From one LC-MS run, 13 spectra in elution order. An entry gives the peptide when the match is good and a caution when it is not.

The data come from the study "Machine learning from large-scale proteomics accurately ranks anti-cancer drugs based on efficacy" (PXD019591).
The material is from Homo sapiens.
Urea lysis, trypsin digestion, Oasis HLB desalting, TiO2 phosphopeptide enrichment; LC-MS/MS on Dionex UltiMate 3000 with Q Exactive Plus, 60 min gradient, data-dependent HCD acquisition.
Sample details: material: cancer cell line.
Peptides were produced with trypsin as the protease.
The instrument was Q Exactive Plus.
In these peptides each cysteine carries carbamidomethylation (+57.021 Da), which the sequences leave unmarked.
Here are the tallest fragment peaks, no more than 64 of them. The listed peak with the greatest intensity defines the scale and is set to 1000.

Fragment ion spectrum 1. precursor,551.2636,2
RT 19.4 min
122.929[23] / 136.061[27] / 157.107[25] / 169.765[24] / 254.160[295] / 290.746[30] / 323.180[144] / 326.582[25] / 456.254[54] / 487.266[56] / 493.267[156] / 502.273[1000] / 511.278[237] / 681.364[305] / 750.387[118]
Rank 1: RPS(+79.97)PQPSPR, probability 0.90
Mass error: -0.1 ppm | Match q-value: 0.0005 | Source protein: Serine/arginine repetitive matrix protein 2 (SRRM2, Q9UQ35)
Fragment annotation:
p-H3PO4²⁺	502.27
y6	681.36
b2	254.16
b3-H3PO4	323.18
y7-H3PO4	750.39
y4	456.25
y1-H2O	157.11

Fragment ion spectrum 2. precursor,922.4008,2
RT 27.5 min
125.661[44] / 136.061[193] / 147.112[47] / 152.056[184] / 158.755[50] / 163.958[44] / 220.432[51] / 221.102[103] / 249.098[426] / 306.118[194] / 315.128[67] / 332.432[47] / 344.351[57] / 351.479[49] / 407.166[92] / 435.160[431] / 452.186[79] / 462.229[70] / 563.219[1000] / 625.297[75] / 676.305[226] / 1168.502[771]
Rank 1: (-17.03)-QHGEQLGGGGSGGGGYNNSK, probability 0.90
Mass error: -0.6 ppm | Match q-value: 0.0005 | Source protein: Pumilio homolog 1 (PUM1, Q14671)
Fragment annotation:
b5	563.22
y14	1168.50
b4	435.16
b2	249.10
b6	676.31
b3	306.12
a2	221.10
a4	407.17
internal HGEQ	452.19
y5	625.30
y4	462.23
internal GEQ	315.13
y1	147.11

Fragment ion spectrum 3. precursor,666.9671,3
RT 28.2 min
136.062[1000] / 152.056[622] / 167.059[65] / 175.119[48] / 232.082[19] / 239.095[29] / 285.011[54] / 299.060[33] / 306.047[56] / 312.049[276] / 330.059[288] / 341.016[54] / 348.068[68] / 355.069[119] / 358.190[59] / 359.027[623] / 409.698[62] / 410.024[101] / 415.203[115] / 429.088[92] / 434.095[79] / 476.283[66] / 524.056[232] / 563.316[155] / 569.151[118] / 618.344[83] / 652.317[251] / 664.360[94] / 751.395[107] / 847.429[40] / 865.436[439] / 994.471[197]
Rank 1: GNSRPGT(+79.97)PSAEGGSTSSTLR, probability 0.80; alternatively GNSRPGTPS(+79.97)AEGGSTSSTLR, probability 0.10
Too few site-determining ions to place the modification firmly.
Source protein: General transcription factor IIF subunit 1 (GTF2F1, P35269)
Fragment annotation (first sequence):
y9	865.44
b7-H3PO4	652.32
y10	994.47
y5	563.32
b4	415.20
y7	751.40
y6	664.36
y4	476.28
y1	175.12
y9-H2O	847.43

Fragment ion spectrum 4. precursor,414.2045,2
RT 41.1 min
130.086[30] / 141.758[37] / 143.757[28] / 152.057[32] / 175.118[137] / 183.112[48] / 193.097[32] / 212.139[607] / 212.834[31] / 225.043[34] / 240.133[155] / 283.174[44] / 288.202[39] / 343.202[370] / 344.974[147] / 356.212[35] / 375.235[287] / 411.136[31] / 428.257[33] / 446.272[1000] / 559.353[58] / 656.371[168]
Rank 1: TS(+79.97)LASLR, probability 0.40; alternatively T(+79.97)SLASLR, probability 0.30; alternatively T(+79.97)SIASLR, probability 0.30
Fragment annotation (first sequence):
y4	446.27
y3	375.24
y1	175.12
y5	559.35
y2	288.20
y4-H2O	428.26

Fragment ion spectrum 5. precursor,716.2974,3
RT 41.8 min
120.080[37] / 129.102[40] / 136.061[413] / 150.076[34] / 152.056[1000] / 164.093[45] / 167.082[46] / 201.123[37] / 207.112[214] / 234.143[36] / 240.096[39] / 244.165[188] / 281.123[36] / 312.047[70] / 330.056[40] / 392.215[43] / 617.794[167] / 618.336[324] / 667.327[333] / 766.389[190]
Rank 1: SFNYS(+79.97)PNSSTSEVSSTSASK, probability 0.25; alternatively SFNYSPNSS(+79.97)TSEVSSTSASK, probability 0.05; alternatively SFNYSPNS(+79.97)STSEVSSTSASK, probability 0.05; alternatively SFNY(+79.97)SPNSSTSEVSSTSASK, probability 0.05
Too few site-determining ions to place the modification firmly.
Fragment annotation (first sequence):
y7	667.33
a2	207.11
y8	766.39
y4	392.22
y1-H2O	129.10
imm F	120.08
y2	234.14

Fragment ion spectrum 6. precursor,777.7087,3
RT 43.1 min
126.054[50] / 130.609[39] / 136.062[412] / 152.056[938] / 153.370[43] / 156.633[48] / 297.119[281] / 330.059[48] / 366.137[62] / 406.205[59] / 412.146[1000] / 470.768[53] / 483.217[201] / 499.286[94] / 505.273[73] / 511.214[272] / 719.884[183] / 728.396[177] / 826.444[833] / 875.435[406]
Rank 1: (-17.03)-QGQDVAPPPNPVPQRTS(+79.97)PTGPK, probability 0.50; alternatively (-17.03)-QGQDVAPPPNPVPQRT(+79.97)SPTGPK, probability 0.05
Too few site-determining ions to place the modification firmly.
Fragment annotation (first sequence):
b4	412.15
y16-H3PO4²⁺	826.44
y16²⁺	875.44
b3	297.12
b5	511.21
a5	483.22
y5	499.29
internal PPNPV	505.27
internal PPPN	406.21

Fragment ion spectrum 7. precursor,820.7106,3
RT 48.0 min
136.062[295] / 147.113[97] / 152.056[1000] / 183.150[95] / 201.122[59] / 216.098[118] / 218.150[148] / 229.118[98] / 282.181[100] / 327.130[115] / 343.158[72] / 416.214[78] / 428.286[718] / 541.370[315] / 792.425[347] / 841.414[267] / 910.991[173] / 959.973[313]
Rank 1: LDNTPAS(+79.97)PPRS(+79.97)PAEPNDIPIAK, probability 0.85
Mass error: -1.4 ppm | Source protein: Transforming acidic coiled-coil-containing protein 2 (TACC2, O95359)
Fragment annotation:
y4	428.29
y15-H3PO4²⁺	792.43
y5	541.37
y18-H3PO4²⁺	959.97
y15²⁺	841.41
y2	218.15
internal NT	216.10
internal PND	327.13
internal PIA	282.18
b2	229.12
y1	147.11
b3	343.16
a2	201.12

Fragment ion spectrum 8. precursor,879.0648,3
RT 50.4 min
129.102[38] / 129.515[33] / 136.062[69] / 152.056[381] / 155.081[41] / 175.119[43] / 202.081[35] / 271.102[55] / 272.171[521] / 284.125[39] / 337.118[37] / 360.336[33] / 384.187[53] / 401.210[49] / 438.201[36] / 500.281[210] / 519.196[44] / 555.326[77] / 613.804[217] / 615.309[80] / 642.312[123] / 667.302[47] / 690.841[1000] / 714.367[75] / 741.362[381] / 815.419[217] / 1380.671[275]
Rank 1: SNS(+79.97)IDGSNVTVTPGPGEQTVDVEPR, probability 0.40; alternatively SNSIDGS(+79.97)NVTVTPGPGEQTVDVEPR, probability 0.35; alternatively SNSIDGSNVT(+79.97)VTPGPGEQTVDVEPR, probability 0.15
Too few site-determining ions to place the modification firmly.
Source protein: Transcriptional-regulating factor 1 (TRERF1, Q96PN7)
Fragment annotation (first sequence):
y13²⁺	690.84
y2	272.17
y14²⁺	741.36
y13	1380.67
y11²⁺	613.80
y7	815.42
y4	500.28
y12²⁺	642.31
y5	615.31
y6	714.37
b3-H3PO4	271.10
b4-H3PO4	384.19
y3	401.21
y1	175.12
internal PG	155.08
internal PGE	284.13
b2	202.08

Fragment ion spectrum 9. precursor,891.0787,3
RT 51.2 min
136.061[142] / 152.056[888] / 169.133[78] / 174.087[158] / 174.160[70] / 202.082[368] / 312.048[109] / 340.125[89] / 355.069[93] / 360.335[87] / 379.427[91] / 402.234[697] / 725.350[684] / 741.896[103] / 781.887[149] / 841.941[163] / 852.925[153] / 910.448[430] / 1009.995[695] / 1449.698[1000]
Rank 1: NSSS(+79.97)PVSLDAALPESSNVYRDPSAK, probability 0.65; alternatively NSS(+79.97)SPVSLDAALPESSNVYRDPSAK, probability 0.15; alternatively NSSSPVS(+79.97)LDAALPESSNVYRDPSAK, probability 0.05
Too few site-determining ions to place the modification firmly.
Source protein: Ubiquitin carboxyl-terminal hydrolase 54 (USP54, Q70EL1)
Fragment annotation (first sequence):
y13	1449.70
y4	402.23
y13²⁺	725.35
y17²⁺	910.45
b2	202.08
a2	174.09
y16²⁺	852.93
y14²⁺	781.89

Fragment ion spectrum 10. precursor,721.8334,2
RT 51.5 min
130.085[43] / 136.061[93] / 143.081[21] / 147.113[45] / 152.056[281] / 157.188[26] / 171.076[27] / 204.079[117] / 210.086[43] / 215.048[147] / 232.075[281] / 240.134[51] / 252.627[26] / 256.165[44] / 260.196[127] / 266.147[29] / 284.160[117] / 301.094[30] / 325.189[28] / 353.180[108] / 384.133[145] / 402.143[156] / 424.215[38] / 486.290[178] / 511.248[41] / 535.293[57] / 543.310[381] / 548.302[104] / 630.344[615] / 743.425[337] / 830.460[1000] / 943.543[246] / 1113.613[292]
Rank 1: ACS(+79.97)TLSLSGPELK, probability 0.90; alternatively ACST(+79.97)LSLSGPELK, probability 0.10
Too few site-determining ions to place the modification firmly.
Mass error: -0.1 ppm | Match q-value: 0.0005 | Source protein: Protein Shroom3 (SHROOM3, Q8TF72)
Fragment annotation (first sequence):
y8	830.46
y6	630.34
y5	543.31
y7	743.43
y11-H3PO4	1113.61
b2	232.08
y9	943.54
y4	486.29
b4-H3PO4	402.14
y2	260.20
a2	204.08
y1	147.11
y1-NH3	130.09
b3-H3PO4	301.09

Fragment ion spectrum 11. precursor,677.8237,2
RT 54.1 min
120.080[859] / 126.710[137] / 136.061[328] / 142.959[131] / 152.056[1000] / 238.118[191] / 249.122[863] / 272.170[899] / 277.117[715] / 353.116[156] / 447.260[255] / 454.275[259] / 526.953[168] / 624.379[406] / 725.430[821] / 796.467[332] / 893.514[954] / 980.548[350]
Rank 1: FESPATGILS(+79.97)PR, probability 0.95
Mass error: -0.1 ppm | Source protein: E3 SUMO-protein ligase RanBP2 (RANBP2, P49792)
Fragment annotation:
y9-H3PO4	893.51
y2	272.17
a2	249.12
imm F	120.08
y7-H3PO4	725.43
b2	277.12
y6-H3PO4	624.38
y10-H3PO4	980.55
y8-H3PO4	796.47
y4-H3PO4	454.28
y9-H3PO4²⁺	447.26

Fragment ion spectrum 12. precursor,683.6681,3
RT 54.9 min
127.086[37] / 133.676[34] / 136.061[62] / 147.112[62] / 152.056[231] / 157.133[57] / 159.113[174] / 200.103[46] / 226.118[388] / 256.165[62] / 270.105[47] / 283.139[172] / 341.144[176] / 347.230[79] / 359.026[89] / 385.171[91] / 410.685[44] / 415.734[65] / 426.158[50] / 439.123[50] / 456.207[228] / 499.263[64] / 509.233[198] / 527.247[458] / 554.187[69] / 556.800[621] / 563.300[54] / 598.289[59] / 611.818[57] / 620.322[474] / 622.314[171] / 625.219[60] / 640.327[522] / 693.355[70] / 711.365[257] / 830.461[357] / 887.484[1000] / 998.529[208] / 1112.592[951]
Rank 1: S(+79.97)VSEAALAQPQGPLGTDSLK, probability 0.70; alternatively SVS(+79.97)EAALAQPQGPLGTDSLK, probability 0.25
Too few site-determining ions to place the modification firmly.
Source protein: Hormone-sensitive lipase (LIPE, Q05469)
Fragment annotation (first sequence):
y9	887.48
y11	1112.59
y11²⁺	556.80
b7-H3PO4	640.33
y6	620.32
b6-H3PO4	527.25
internal QP	226.12
y8	830.46
b8-H3PO4	711.37
b5-H3PO4	456.21
internal PQG	283.14
b4-H3PO4	385.17
y3	347.23
b5	554.19
y8²⁺	415.73
y10-H2O²⁺	499.26
internal AAL	256.17
y1	147.11
b6	625.22
y12-H2O²⁺	611.82
y5	563.30
internal AQ	200.10

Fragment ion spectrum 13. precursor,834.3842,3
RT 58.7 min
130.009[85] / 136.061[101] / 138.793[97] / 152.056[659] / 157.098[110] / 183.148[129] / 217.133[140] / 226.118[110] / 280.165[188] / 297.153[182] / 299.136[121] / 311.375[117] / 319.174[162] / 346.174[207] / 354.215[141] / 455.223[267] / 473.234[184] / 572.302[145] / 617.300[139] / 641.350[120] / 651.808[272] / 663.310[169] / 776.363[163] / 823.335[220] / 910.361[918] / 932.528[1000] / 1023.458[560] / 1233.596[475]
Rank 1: GVSASAVPFTPSS(+79.97)PLLSCSQEGSR, probability 0.50; alternatively GVSASAVPFT(+79.97)PSSPLLSCSQEGSR, probability 0.35
Too few site-determining ions to place the modification firmly.
Source protein: ARF GTPase-activating protein GIT1 (GIT1, Q9Y2X7)
Fragment annotation (first sequence):
y8	910.36
y9	1023.46
y11	1233.60
y12-H3PO4²⁺	651.81
b6-H2O	455.22
y7	823.34
b6	473.23
b4-H2O	297.15
y6	663.31
y3	319.17
b7	572.30
y11²⁺	617.30
b2	157.10
b3-H2O	226.12